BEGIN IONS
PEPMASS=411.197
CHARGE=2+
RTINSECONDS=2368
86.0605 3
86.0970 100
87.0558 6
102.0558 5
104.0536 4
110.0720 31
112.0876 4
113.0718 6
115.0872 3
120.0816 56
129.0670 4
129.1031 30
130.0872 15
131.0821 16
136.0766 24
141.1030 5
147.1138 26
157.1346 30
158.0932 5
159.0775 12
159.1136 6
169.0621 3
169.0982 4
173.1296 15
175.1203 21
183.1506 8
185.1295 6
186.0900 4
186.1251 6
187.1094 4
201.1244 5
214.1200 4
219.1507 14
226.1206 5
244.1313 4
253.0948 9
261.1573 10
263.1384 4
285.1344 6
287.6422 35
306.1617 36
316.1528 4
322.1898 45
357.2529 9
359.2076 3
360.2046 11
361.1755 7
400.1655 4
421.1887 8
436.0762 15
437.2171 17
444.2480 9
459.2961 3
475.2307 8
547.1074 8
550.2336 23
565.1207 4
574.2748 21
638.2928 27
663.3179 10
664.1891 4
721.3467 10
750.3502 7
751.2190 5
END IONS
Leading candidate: ASIEDMR
Confidence: high
Calculated mass: 820.3749 Da
From protein: Calcium channel flower (A0A8R2G9G3)
Location: 149-155
Organism: Bombyx mori
Observed mass: 820.379 Da
What each peak is: 86.0970 Imm-L/I; 102.0558 Imm-E; 104.0536 Imm-M; 112.0876 Imm-R-NH3; 131.0821 a2; 158.0932 y1-NH3; 159.0775 b2; 175.1203 y1; 306.1617 y2; 421.1887 y3; 550.2336 y4; 663.3179 y5; 750.3502 y6

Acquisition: Biological source: Bombyx mori. Sample details: material: whole animal; time: egg, freshly laid (white); stage: egg. Protein cleavage by trypsin. Precursors were fragmented using HCD; instrument: Orbitrap Exploris 480.